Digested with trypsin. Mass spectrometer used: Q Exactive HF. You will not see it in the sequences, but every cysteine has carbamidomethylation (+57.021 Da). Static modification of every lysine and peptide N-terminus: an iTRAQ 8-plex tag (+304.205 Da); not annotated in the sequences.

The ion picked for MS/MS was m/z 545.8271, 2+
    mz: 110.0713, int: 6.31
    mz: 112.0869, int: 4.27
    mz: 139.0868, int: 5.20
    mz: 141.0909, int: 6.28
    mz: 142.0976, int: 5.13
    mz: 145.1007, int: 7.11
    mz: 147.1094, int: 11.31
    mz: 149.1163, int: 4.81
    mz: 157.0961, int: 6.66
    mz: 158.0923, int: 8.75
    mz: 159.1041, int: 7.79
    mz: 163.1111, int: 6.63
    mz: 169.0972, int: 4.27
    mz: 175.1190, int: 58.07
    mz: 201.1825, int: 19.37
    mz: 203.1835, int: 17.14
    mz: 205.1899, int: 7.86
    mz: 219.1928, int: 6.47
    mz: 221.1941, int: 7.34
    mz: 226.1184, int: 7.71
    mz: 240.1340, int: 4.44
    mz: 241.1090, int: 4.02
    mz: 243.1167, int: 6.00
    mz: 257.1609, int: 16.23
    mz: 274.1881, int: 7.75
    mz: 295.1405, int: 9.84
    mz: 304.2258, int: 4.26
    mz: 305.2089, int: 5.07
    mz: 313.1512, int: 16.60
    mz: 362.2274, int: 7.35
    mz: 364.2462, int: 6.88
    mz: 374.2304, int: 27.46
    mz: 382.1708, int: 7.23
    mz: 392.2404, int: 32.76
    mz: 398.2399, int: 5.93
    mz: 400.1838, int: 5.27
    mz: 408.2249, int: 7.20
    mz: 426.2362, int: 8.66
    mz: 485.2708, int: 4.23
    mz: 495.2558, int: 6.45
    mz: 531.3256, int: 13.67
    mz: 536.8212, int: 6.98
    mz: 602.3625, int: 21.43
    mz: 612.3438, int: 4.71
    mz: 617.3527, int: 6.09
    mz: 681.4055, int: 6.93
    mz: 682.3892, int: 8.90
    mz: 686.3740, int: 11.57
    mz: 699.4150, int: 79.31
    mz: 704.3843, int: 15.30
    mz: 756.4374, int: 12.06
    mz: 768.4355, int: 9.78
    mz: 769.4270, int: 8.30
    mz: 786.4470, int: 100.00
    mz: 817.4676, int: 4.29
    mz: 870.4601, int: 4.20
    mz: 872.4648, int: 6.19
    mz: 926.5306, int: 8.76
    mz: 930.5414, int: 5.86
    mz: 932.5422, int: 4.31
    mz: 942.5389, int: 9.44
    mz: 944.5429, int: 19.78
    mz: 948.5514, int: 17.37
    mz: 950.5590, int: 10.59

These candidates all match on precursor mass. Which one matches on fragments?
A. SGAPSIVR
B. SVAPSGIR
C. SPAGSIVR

SPAGSIVR, option C. Number of matched b and y ions: 7 for A, 3 for B and 9 for C.

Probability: 0.99
Peaks accounted for: 112.09 is Imm-R-NH3; 158.09 is y1-NH3; 175.12 is y1; 226.12 is int. PAG; 257.16 is y2-NH3; 274.19 is y2; 313.15 is int. PAGS; 364.25 is a1; 392.24 is b1; 426.24 is int. PAGSI; 531.33 is y5; 536.82 is prec-H2O++; 602.36 is y6; 617.35 is b4; 681.41 is y7-H2O; 682.39 is y7-NH3; 686.37 is b5-H2O; 699.42 is y7; 704.38 is b5; 817.47 is b6